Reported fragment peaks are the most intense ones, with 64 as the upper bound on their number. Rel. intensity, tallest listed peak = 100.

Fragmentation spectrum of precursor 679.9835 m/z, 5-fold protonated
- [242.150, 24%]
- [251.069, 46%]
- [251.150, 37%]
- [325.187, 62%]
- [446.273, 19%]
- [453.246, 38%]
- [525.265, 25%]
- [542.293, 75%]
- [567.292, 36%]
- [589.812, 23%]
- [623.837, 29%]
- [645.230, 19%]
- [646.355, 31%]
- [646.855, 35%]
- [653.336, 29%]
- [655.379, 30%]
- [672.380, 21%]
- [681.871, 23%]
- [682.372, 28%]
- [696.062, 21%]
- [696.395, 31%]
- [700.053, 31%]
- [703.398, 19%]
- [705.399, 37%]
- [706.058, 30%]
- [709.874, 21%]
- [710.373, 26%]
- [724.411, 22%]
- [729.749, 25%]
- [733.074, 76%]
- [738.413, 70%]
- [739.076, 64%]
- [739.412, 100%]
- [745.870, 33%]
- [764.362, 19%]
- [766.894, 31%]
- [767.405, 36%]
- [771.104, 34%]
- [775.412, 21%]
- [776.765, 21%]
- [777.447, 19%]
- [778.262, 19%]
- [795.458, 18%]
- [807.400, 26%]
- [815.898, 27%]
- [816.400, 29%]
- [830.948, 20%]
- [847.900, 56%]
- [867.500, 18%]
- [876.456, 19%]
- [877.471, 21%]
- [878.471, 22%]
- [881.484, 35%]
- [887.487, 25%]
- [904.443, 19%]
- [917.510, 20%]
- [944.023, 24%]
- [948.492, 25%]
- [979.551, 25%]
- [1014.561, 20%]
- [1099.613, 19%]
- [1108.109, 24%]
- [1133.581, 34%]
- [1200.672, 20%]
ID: HLQLAVRNDEELNKLLAGVTIAQGGVLPNIQA via the M+1 peak [probable]
PTMs: none | Chemical formula: C149H252N44O46 | Share of listed intensity explained: 40% | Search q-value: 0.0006 | Neutral mass: 3394.881 Da (M+1 peak) | Stretches of unproven order: H1-L2, Q3-E11, A22-V26, P28-A32
Peak annotations: y5 = 542.29, y6 = 655.38, b2 = 251.15, b11^2 = 653.34, b12^2 = 709.87, b13^2 = 766.89, b14^2 = 830.95, b15^2 = 887.49, b16^2 = 944.02, b17^2 = 979.55, b18^3 = 672.38, b19^3 = 705.40, b20^2 = 1108.11, b20^3 = 739.08, b21^3 = 776.77, y5-NH3 = 525.27, b15-H2O^2 = 878.47, b20-NH3^2 = 1099.61, internal-LAG = 242.15, internal-LPN = 325.19, internal-PNIQ = 453.25, b12^2 M+1 = 710.37, b20^3 M+1 = 739.41

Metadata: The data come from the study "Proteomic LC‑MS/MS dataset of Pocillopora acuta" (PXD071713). Taxonomy: Pocillopora acuta. Sample conditions: material: whole larvae (pool of 10); time: planula larva. Digested with trypsin. Fragmentation was carried out by HCD, with Q Exactive HF as the instrument.